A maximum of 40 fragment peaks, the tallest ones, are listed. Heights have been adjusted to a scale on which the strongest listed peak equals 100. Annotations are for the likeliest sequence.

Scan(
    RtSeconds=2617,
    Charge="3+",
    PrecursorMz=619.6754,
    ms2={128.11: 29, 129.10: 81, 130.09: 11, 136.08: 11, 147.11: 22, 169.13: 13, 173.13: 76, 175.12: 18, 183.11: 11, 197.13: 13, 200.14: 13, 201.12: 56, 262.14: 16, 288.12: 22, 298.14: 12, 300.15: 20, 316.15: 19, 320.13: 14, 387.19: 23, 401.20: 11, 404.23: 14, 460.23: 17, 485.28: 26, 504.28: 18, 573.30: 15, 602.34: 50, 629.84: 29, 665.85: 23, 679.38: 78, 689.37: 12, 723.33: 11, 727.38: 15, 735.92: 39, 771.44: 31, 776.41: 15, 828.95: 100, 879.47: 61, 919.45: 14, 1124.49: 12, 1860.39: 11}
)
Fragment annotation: y1-H2O at 129.10, y1-NH3 at 130.09, y1 at 147.11, a2 at 173.13, b2-H2O at 183.11, b2 at 201.12, y2 at 262.14, int TDA at 288.12, b3-H2O at 298.14, int DAI at 300.15, b3 at 316.15, b4 at 387.19, int TDAI at 401.20, y5 at 504.28, y10^2 at 573.30, y11^2 at 629.84, y12^2 at 679.38, y13^2 at 735.92, y14^2 at 771.44, y15^2 at 828.95, y16^2 at 879.47
Leading candidate: VTDAIVLLDREQGGKDK - 99%
Theoretical neutral mass: 1856.0003 Da; Share of listed intensity explained: 69%; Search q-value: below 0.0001; Organism: Homo sapiens; Measured neutral mass: 1856.004 Da; Order not shown by the fragments: L8-Q12, G13-K15

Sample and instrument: Biological source: Homo sapiens. The study asks which proteins interact with the previously uncharacterised protein CYYR1. HEK293 cells were transfected with GFP-CYYR1 or GFP alone, and lysates were purified on GFP-Trap resin and compared by label-free quantitative proteomics, with five biological replicates per condition. Recorded for this sample: strain: HEK293; material: cell lysate; extract: GFP-Trap affinity pull-down. Protease: trypsin. Instrument: Q Exactive HF-X (fragmentation by HCD).